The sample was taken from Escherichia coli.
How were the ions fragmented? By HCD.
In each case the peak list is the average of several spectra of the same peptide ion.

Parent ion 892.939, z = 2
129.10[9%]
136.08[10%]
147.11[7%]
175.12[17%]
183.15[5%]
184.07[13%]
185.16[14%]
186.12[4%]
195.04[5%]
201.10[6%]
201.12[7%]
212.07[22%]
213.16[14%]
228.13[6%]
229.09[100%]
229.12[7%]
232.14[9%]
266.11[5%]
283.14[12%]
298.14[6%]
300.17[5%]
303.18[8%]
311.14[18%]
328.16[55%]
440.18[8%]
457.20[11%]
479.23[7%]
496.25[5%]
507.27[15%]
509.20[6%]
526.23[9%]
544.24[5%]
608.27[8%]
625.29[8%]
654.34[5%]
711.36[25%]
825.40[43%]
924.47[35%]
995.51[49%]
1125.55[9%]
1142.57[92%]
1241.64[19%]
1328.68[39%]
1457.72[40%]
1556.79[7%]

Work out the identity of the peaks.
y1 +R at 175.12; y2 +G at 232.14; y3 +A at 303.18; y5 +GF at 507.27; y6 +F at 654.34; y7 +G at 711.36; y8 +N at 825.40; y9 +V at 924.47; y10 +A at 995.51; y11 +F at 1142.57; y12 +V at 1241.64; y13 +S at 1328.68; y14 +E at 1457.72; y15 +V at 1556.79; b2 +NN at 229.09; b3 +V at 328.16; b4 +E at 457.20; b5 +S at 544.24; y11-NH3 at 1125.55; b2-NH3 at 212.07; b3-NH3 at 311.14; b4-NH3 at 440.18; b5-H2O at 526.23; b6-H2O at 625.29; a2 at 201.10; a3 at 300.17; internal-VE-CO at 201.12; internal-VE at 229.12

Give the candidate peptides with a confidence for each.
  NNVESVFAVNGFGFAGR | firm, 99%

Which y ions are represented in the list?
y1, y2, y3, y5, y6, y7, y8, y9, y10, y11, y12, y13, y14 and y15.

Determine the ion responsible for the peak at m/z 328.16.
The signal at m/z 328.16 is annotated b3: the first 3 residues (NNV), charge 1+.